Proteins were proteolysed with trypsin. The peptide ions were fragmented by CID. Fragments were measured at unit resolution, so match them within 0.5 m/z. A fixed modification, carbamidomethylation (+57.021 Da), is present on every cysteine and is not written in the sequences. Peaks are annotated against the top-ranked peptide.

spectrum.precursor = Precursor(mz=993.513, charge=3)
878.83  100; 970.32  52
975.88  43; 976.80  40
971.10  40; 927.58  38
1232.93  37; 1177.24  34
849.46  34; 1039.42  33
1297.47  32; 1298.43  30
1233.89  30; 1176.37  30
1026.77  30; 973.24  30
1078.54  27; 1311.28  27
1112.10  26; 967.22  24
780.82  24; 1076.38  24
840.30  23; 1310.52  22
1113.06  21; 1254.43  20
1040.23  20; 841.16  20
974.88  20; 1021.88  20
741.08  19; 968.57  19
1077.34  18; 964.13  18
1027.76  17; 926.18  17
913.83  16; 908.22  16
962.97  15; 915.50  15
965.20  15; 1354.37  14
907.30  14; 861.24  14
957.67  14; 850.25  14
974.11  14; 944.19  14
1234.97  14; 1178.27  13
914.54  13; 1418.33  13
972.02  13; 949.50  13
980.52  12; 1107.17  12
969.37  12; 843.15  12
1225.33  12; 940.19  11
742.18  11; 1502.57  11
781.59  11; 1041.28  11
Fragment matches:
m/z 780.82: y14(2+)
m/z 849.46: y15(2+) +H
m/z 913.83: y16(2+) +E
m/z 970.32: y17(2+) +L
m/z 1112.10: y20(2+) +AVL
m/z 1176.37: y21(2+) +E
m/z 1232.93: y22(2+) +I
m/z 1297.47: y23(2+) +E
m/z 1354.37: y24(2+) +L
m/z 1254.43: b23(2+)
m/z 1039.42: b19(2+) or b10
Match: LSALEIEAVLLEHPSVSECCVLGLPDK
Match confidence: 99%
Formula: C130H216N32O43S2 | Monoisotopic mass: 2977.5140 Da | Explained intensity: 22% | Cleavages seen: 10 of 26 | Neutral mass: 2977.517 Da